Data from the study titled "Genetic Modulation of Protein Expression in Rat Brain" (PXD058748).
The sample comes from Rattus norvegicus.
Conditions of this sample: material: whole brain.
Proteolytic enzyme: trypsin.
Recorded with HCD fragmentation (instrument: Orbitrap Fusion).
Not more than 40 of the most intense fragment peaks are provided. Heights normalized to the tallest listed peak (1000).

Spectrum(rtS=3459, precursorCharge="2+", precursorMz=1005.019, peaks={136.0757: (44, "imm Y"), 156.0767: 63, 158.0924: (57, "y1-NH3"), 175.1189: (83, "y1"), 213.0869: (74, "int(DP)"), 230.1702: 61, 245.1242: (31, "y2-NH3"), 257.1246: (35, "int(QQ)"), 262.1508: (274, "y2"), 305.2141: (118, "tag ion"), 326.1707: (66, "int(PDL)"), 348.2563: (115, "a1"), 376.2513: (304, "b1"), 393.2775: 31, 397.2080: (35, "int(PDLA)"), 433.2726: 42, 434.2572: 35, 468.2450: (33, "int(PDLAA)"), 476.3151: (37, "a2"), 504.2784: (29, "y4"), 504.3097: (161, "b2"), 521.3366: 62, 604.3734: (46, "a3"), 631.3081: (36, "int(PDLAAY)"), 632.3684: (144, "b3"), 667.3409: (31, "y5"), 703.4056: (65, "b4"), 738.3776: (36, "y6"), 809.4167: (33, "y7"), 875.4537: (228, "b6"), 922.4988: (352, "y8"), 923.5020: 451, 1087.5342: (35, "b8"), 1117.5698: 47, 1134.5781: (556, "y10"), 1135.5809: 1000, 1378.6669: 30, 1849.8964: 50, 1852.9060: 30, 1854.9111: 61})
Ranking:
1. (+304.21)-AQQAGDPDLAAYLESR - 99%
Chemical formula: C80[13C]7H138N22[15N]2O30; Theoretical neutral mass: 2008.0186 Da; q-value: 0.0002; Protein's organism: Rattus norvegicus; Residues whose order the peaks leave open: G5-D6, P7-D8, L13-E14